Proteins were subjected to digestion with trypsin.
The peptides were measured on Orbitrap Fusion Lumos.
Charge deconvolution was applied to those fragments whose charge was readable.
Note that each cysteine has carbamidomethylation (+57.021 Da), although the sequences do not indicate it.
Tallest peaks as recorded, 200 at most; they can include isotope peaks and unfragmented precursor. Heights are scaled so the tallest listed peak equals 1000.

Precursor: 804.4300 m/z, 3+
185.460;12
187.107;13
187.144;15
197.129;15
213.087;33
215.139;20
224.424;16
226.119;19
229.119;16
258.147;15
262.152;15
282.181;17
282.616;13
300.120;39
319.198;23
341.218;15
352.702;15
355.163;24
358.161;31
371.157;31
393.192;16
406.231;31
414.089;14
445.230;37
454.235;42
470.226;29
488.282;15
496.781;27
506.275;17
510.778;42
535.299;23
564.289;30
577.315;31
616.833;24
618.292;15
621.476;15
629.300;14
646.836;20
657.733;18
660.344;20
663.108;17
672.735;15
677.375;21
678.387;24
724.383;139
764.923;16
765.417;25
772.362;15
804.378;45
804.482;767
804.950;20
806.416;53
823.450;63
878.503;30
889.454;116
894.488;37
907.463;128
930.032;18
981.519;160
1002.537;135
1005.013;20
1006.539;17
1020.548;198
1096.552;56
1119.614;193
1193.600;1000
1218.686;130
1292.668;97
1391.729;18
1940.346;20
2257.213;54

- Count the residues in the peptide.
  22 residues.

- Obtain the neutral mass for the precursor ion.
  Neutral mass: 2410.268 Da; formula: (m/z − 1.00728) × 3.

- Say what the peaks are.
  187.144 -> internal TL-CO; 197.129 -> internal VP; 213.087 -> internal PD; 215.139 -> internal TL; 258.147 -> internal SAV; 262.152 -> y2+; 300.120 -> internal PDS; 371.157 -> internal PDSA; 393.192 -> y3+; 445.230 -> b8-H2O++; 454.235 -> b8++; 470.226 -> internal PDSAV; 506.275 -> y4+; 510.778 -> b9++; 564.289 -> b5+; 577.315 -> y5+; 646.836 -> y12++; 660.344 -> b6-NH3+; 677.375 -> b6+; 724.383 -> y6+; 806.416 -> b7+; 823.450 -> y7+; 889.454 -> b8-H2O+; 894.488 -> y8+; 907.463 -> b8+; 981.519 -> y9+; 1002.537 -> b9-H2O+; 1020.548 -> b9+; 1096.552 -> y10+; 1119.614 -> b10+; 1193.600 -> y11+; 1218.686 -> b11+; 1292.668 -> y12+; 1391.729 -> y13+

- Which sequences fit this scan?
  LAQHNIETLVVPDSAVFALMSR (prob. 99%)

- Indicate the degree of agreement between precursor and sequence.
  theoretical_mz=804.4299; error=+0.1 ppm.